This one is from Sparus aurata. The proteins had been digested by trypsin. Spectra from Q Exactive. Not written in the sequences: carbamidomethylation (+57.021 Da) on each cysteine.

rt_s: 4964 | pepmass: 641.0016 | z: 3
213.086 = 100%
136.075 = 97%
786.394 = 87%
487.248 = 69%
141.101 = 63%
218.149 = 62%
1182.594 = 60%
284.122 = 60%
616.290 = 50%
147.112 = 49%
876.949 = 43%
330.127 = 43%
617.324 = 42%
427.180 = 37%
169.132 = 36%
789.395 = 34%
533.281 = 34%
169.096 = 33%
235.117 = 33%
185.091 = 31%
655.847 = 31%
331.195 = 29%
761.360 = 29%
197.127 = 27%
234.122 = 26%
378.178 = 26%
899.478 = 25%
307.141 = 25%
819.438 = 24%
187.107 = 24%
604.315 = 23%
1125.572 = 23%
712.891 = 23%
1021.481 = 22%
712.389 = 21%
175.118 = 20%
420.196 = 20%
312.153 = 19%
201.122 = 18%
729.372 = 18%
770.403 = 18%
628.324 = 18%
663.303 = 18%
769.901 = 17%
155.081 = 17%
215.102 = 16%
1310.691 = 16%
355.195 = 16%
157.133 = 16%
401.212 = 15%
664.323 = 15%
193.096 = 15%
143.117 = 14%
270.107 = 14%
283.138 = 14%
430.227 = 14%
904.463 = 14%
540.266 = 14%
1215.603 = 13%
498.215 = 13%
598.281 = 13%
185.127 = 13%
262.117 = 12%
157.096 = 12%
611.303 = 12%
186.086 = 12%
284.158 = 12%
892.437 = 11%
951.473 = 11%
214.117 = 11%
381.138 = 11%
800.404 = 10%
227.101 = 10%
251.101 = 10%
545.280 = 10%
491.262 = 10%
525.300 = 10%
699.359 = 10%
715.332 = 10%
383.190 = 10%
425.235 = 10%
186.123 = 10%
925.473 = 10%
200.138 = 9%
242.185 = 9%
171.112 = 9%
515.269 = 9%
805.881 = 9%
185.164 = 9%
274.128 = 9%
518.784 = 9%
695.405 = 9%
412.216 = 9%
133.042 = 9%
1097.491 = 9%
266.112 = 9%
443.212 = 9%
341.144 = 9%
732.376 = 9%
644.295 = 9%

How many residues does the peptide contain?
19 residues in total.

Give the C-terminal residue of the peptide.
Lysine, symbol K.

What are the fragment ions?
| m/z | ion |
|---|---|
| 147.112 | y1 +K |
| 218.149 | y2 +A |
| 430.227 | y4 +PD |
| 487.248 | y5 +G |
| 616.290 | y6 +E |
| 729.372 | y7 +I |
| 786.394 | y8 +G |
| 899.478 | y9 +I |
| 1125.572 | y11 +PE |
| 1182.594 | y12 +G |
| 1310.691 | y13 +K |
| 655.847 | y13++ |
| 712.389 | y14++ +I |
| 769.901 | y15++ +D |
| 819.438 | y16++ +V |
| 876.949 | y17++ +D |
| 925.473 | y18++ +P |
| 169.096 | b2 +AP |
| 284.122 | b3 +D |
| 383.190 | b4 +V |
| 498.215 | b5 +D |
| 611.303 | b6 +I |
| 200.138 | y2-H2O |
| 201.122 | y2-NH3 |
| 412.216 | y4-H2O |
| 598.281 | y6-H2O |
| 266.112 | b3-H2O |
| 141.101 | a2 |
| 355.195 | a4 |
| 270.107 | internal GPD |
| 312.153 | internal PDV |
| 330.127 | internal DVD |
| 341.144 | internal GPDA |
| 427.180 | internal PDVD |
| 443.212 | internal DVDI |
| 540.266 | internal PDVDI |
| 712.891 | y14++ M+1 |
| 770.403 | y15++ M+1 |

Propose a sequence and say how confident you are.
APDVDIKGPEIGIEGPDAK
Confidence: 0.99
Other candidates: none

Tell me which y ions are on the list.
y1, y2, y4, y5, y6, y7, y8, y9, y11, y12, y13, y14, y15, y16, y17 and y18.